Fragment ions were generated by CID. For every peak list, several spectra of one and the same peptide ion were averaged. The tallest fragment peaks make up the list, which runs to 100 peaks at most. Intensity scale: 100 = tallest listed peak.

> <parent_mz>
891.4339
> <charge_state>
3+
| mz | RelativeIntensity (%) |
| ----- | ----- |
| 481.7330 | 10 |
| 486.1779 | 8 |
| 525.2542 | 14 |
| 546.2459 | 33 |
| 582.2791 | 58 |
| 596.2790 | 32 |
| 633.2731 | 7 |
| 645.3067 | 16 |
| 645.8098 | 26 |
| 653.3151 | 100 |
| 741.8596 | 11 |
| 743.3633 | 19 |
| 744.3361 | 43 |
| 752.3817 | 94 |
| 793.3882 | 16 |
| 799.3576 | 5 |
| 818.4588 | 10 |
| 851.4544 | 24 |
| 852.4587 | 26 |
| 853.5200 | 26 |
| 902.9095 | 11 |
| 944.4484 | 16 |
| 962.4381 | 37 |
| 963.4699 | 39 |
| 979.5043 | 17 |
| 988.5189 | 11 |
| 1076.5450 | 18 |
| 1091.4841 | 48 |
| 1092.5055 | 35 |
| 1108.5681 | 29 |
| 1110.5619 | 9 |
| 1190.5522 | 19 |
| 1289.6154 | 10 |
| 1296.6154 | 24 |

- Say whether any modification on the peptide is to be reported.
  No, there is none to report.

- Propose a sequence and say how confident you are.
  QTGESLQFAEVVSGMEQVVAGTNYK [0.99]

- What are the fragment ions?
  y4 525.2542, y5 582.2791, y6 653.3151, y7 752.3817, y8 851.4544, y9 979.5043, y10 1108.5681, y12 1296.6154, y14²⁺ 741.8596, b7 744.3361, b9 962.4381, b10 1091.4841, b11 1190.5522, b12 1289.6154, y9-NH3²⁺ 481.7330, y20-H2O²⁺ 1076.5450, b5-NH3 486.1779, b9-H2O 944.4484, y8 isotope 852.4587, b10 isotope 1092.5055

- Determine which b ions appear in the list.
  b7, b9, b10, b11 and b12.

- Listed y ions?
  y4, y5, y6, y7, y8, y9, y10, y12 and y14.